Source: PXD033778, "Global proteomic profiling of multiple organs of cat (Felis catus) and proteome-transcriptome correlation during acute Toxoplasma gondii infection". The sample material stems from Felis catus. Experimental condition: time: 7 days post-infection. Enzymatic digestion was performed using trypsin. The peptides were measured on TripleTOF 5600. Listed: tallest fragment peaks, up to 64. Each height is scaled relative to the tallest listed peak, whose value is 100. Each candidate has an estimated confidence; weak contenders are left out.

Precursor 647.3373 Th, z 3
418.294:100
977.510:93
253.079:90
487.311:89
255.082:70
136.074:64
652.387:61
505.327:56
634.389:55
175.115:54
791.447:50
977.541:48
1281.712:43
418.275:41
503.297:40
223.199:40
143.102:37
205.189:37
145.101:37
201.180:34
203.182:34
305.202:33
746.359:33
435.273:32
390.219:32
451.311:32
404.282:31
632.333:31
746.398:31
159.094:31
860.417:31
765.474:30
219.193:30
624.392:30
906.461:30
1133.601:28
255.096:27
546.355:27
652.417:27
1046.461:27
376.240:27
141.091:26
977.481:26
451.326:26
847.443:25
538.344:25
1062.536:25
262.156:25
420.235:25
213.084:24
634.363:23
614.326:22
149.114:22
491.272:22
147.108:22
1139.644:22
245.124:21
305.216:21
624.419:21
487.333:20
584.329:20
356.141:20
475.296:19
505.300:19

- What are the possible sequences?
  (itraq8)-ISFLEGENNELQSR (0.99)

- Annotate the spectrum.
  b(1) 418.294, b(2)-H2O 487.311, b(3) 652.387, b(2) 505.327, b(3)-H2O 634.389, y(1) 175.115, y(4) 503.297, y(5) 632.333, y(7) 860.417, b(4) 765.474, a(3) 624.392, y(5)-H2O 614.326, y(2)-NH3 245.124

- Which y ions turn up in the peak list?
  y1, y4, y5 and y7.

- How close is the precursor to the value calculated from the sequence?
  We calculate m/z 647.3391, so the error is -2.7 ppm.